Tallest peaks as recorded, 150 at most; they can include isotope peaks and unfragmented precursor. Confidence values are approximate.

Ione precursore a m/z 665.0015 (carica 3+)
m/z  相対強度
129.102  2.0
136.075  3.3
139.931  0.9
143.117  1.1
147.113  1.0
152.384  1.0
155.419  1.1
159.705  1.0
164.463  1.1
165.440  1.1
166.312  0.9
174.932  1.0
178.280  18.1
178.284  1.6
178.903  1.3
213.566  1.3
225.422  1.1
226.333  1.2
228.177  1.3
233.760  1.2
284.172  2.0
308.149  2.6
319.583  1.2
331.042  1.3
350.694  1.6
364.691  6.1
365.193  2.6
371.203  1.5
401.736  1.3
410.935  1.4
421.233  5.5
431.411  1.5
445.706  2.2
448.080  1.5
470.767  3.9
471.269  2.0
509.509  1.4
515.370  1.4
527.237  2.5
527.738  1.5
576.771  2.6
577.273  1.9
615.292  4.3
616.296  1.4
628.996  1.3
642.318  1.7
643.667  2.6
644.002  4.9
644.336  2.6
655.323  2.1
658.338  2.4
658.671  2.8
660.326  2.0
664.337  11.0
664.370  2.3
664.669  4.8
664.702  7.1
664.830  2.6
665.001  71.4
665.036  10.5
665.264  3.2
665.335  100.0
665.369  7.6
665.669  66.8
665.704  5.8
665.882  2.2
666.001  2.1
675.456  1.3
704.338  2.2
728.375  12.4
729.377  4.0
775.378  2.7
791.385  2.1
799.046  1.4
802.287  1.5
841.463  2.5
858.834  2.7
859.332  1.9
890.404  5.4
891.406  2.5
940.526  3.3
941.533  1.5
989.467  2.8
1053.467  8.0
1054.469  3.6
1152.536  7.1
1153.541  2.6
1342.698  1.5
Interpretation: M(+15.99)GKGPQIIVYDASM(+15.99)VSHK, 0.99
Formula: C86H141N23O27S2; Calculated monoisotopic mass: 1991.9809 Da; Bond coverage: 10 of 17; Organism: Bacillus subtilis
Peaks accounted for:
ion	m/z
y1	147.113
y2	284.172
y3	371.203
y6	704.338
y7	775.378
y8	890.404
y8²⁺	445.706
y9	1053.467
y9²⁺	527.237
y10	1152.536
y10²⁺	576.771
b6	615.292
b6²⁺	308.149
b7	728.375
b7²⁺	364.691
b8	841.463
b8²⁺	421.233
b9	940.526
b9²⁺	470.767
y1-H2O	129.102
y9-CH4SO	989.467
p-CH4SO³⁺	643.667
p³⁺	665.001
immonium Y	136.075
b7²⁺+i	365.193
b9²⁺+i	471.269
y9²⁺+i	527.738
y10²⁺+i	577.273
b6+i	616.296
p-CH4SO³⁺+i	644.002
p-CH4SO³⁺+2i	644.336
p³⁺+i	665.335
p³⁺+2i	665.669
p³⁺+3i	666.001
b7+i	729.377
y8+i	891.406
b9+i	941.533
y9+i	1054.469
y10+i	1153.541

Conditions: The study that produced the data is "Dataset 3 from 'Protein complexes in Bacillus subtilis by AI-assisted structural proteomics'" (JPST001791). The sample originates from Bacillus subtilis subsp. subtilis str. 168. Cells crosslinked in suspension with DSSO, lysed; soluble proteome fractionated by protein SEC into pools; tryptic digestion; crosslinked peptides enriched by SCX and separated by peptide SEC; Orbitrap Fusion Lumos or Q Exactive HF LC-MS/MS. Experimental condition: strain: 168; material: cells, soluble proteome; treatment: in-cell crosslinking with DSSO; extract: crosslinked peptides enriched by cation exchange and size exclusion chromatography. enzyme=trypsin. The measurements were made on Orbitrap Fusion Lumos.